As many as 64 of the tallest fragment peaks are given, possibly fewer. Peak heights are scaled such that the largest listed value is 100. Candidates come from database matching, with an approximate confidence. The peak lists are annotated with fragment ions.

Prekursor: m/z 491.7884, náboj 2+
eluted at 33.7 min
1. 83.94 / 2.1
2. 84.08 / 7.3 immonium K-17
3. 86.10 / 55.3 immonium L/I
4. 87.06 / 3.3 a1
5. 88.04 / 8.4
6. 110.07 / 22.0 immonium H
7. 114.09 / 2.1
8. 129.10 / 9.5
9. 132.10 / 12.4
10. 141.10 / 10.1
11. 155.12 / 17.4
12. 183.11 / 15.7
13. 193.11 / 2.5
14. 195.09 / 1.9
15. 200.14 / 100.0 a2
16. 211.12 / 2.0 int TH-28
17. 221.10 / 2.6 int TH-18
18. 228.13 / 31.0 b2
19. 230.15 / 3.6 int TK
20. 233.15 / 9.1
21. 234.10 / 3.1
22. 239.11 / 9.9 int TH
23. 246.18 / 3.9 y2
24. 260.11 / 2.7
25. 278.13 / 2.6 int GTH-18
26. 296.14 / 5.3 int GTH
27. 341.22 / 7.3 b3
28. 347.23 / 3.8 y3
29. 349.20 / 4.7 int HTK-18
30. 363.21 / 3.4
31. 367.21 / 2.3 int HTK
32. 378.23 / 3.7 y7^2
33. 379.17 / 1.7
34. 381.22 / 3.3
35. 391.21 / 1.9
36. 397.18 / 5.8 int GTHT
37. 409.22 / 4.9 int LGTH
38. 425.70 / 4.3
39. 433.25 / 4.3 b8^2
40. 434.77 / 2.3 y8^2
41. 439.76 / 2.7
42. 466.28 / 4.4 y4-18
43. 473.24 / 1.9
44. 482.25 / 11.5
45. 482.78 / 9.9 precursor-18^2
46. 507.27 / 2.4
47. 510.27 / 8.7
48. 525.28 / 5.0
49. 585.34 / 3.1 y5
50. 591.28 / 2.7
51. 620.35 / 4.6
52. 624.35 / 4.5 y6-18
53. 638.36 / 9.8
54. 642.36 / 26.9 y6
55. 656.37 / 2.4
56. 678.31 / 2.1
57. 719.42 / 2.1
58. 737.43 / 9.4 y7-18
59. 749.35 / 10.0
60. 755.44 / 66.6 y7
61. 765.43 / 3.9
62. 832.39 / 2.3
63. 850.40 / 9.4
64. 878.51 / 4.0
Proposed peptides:
1. NILGTHTKV, probability 99%
PTMs: none | Chemical formula: C43H75N13O13 | Monoisotopic mass: 981.5607 Da | Matched intensity: 68% | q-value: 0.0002 | From protein: Signal transducer and activator of transcription 1-alpha/beta (STAT1, P42224) | Protein's organism: Homo sapiens

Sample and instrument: The biological source of the sample is Homo sapiens. Conditions of this sample: run type: fraction series; strain: SK-N-MC expressing HLA-A*02:01; material: cells; health: Ewing sarcoma; treatment: interferon gamma; dose: 100 IU/mL; time: 24 h; extract: HLA class I peptides (bb7.2 immunoprecipitation); fraction: 6. The analysis was done without digesting the sample with a protease. The measurements used Orbitrap Fusion as the mass spectrometer and HCD for fragmentation.